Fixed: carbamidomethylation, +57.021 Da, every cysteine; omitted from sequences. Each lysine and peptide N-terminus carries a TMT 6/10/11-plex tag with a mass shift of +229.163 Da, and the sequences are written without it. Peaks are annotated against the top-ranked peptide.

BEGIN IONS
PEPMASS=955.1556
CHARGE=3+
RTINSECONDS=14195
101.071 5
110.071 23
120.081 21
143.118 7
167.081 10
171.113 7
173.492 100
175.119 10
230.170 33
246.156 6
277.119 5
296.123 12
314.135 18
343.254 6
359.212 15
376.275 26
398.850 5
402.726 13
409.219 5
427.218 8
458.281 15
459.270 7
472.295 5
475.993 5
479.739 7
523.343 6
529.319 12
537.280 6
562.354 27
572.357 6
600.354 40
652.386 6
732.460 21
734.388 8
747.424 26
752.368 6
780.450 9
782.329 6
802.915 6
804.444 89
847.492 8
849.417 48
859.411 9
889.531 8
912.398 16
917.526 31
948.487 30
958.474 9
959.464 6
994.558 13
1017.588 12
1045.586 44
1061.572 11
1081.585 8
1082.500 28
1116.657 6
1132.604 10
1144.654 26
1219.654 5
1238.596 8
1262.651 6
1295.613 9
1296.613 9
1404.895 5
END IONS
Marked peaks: 376.275 y1, 562.354 y2, 732.460 y4, 847.492 y5, 994.558 y6, 1081.585 y7, 343.254 b1, 458.281 b2, 734.388 b4, 849.417 b5, 948.487 b6, 1061.572 b7, 1132.604 b8, 110.071 imm(H), 120.081 imm(F), 230.170 intact tag
Top hit: IDFEDVIAEPEGTHSFDGIWK
Assignment confidence: 99%
Alternatives: none
Modified residues: only the fixed ones
Calculated monoisotopic mass: 2862.4482 Da
Mass error: -1.1 ppm
Explained intensity: 30%
Backbone bonds with an ion: 13 of 20
Measured neutral mass: 2862.445 Da
Residues the ladder does not order: F3-E4, E9-H14, G18-I19

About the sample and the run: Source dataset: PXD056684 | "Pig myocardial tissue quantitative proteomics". Organism(s): Sus scrofa domesticus. Sample details: strain: Large White; material: myocardial tissue. Proteolytic enzyme: trypsin. Instrument used: Orbitrap Fusion. Fragmentation used: HCD.